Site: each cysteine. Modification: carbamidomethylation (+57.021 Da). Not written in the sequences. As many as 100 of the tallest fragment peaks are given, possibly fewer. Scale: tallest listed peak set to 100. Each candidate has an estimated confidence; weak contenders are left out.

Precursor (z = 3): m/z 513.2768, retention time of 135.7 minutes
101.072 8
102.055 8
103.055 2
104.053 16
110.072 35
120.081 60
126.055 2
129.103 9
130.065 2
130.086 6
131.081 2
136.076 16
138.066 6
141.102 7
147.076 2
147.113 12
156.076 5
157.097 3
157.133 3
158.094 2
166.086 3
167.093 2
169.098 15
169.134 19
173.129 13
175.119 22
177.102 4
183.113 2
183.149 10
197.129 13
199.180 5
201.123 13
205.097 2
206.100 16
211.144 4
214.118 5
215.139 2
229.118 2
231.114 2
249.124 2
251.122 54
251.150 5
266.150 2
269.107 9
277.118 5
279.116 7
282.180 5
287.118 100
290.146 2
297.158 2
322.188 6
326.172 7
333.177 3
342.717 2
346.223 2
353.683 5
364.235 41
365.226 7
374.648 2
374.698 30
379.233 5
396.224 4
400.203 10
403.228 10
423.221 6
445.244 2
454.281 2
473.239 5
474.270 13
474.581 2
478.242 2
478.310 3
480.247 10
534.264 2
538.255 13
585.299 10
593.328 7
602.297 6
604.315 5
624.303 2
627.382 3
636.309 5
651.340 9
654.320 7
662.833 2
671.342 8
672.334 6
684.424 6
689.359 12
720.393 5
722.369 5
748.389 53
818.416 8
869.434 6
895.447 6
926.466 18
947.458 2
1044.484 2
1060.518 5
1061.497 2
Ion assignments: 101.07 (immonium Q); 120.08 (immonium F); 158.09 (y1-NH3+); 169.13 (a2+); 175.12 (y1+); 197.13 (b2+); 290.15 (y2+); 403.23 (y3+); 474.27 (y4+); 478.31 (b5+); 585.30 (y5-NH3+); 654.32 (y6-NH3+); 662.83 (y12-NH3++); 671.34 (y6+); 720.39 (b7+); 818.42 (y7+); 1060.52 (y9+)
Candidate sequences:
1. VPPAINQFS[Dehydrated]QALDR: 0.65
Neutral mass: 1536.809 Da

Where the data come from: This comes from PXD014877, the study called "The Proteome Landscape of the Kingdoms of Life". Conditions of this sample: organism: Gallus gallus; fraction: high-pH fraction 7. Protease used: trypsin. Tandem mass spectra were obtained on Q Exactive by means of HCD fragmentation.